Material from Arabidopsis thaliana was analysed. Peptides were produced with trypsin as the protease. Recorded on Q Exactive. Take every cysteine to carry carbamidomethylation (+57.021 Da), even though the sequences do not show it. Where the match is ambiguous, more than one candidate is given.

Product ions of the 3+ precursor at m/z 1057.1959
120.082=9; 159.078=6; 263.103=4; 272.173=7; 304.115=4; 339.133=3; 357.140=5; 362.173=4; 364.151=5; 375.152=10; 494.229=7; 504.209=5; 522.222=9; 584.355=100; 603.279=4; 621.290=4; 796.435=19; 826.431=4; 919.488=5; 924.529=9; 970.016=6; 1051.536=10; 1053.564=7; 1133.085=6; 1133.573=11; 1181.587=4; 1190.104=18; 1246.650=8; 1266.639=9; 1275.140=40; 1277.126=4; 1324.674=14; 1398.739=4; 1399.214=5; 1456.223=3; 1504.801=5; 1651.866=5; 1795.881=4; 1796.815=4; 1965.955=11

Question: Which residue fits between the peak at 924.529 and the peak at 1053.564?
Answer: The gap is 129.035, which matches glutamate (E), residue mass 129.043.

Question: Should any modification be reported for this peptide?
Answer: Nope.

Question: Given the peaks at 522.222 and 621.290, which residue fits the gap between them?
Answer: Difference 99.068, in line with valine (V) (residue mass 99.068).

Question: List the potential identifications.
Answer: ASTDFVGLNYYTSVFSNHLEKPDPSKPR - 99%

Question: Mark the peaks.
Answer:
120.082 immonium F
159.078 b2
263.103 int(DF)
272.173 y2
304.115 int(STD)
357.140 b4-H2O
362.173 int(DFV)
364.151 int(TDF)
375.152 b4
494.229 a5
504.209 b5-H2O
522.222 b5
584.355 y5
603.279 b6-H2O
621.290 b6
796.435 y7
826.431 y14++
919.488 y16++
924.529 y8
970.016 y17++
1051.536 y18++
1053.564 y9
1133.085 y19++
1181.587 y20-NH3++
1190.104 y20++
1246.650 y21++
1266.639 y22-NH3++
1275.140 y22++
1324.674 y23++
1504.801 y13
1651.866 y14

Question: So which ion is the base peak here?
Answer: Peak m/z 584.355 -> y5: the last 5 residues (PSKPR), charge 1+.

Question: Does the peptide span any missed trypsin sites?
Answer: No, none.